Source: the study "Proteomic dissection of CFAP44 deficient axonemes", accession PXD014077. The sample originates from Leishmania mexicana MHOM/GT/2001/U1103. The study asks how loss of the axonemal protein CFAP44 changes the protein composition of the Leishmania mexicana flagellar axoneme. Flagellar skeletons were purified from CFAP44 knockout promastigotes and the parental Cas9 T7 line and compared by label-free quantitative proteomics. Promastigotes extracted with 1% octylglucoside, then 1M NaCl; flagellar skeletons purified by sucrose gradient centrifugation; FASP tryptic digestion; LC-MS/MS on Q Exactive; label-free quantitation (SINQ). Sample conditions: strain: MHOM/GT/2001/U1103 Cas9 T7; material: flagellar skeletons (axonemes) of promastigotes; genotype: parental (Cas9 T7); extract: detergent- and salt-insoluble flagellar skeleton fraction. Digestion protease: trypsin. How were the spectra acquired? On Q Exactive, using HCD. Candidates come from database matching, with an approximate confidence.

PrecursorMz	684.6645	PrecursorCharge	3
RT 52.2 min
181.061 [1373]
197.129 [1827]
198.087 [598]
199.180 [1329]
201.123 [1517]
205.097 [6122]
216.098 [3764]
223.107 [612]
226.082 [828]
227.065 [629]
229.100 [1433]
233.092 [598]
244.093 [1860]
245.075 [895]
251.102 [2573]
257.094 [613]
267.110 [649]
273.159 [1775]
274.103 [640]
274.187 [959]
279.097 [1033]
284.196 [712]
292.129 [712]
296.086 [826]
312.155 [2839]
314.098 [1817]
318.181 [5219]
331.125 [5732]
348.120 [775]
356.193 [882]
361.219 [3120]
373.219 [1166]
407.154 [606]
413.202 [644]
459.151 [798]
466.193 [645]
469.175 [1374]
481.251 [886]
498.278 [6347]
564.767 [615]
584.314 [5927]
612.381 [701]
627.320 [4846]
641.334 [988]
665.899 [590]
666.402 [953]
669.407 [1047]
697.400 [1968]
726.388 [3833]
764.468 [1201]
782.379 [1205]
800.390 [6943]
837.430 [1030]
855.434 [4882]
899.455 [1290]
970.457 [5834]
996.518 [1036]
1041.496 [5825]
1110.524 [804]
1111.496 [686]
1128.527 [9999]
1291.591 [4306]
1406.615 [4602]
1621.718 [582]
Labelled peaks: y2 +VR = 274.187; y3 +S = 361.219; y4 +H = 498.278; y5 +E = 627.320; y6 +V = 726.388; y7 +E = 855.434; y8 +D = 970.457; y9 +A = 1041.496; y10 +S = 1128.527; y10 2+ = 564.767; y11 +Y = 1291.591; y12 +D = 1406.615; y14 +SQ = 1621.718; b2 +FG = 205.097; b3 +L = 318.181; y4-NH3 = 481.251; y10-H2O = 1110.524; y10-NH3 = 1111.496; internal SQ-H2O = 198.087; internal LS = 201.123; internal SQ = 216.098; internal YS-CO = 223.107; internal DE-H2O = 227.065; internal YS-H2O = 233.092; internal QD = 244.093; internal DE = 245.075; internal YS = 251.102; internal EH = 267.110; internal SAD = 274.103; internal DY = 279.097; internal GLL = 284.196; internal SQD = 331.125; internal QDY = 407.154
Match: FGLLSQDYSADEVEHSVR
Certainty: 99%
Modifications: none
Calculated monoisotopic mass: 2050.9596 Da
Protein's organism: Leishmania mexicana
Precursor neutral mass: 2050.972 Da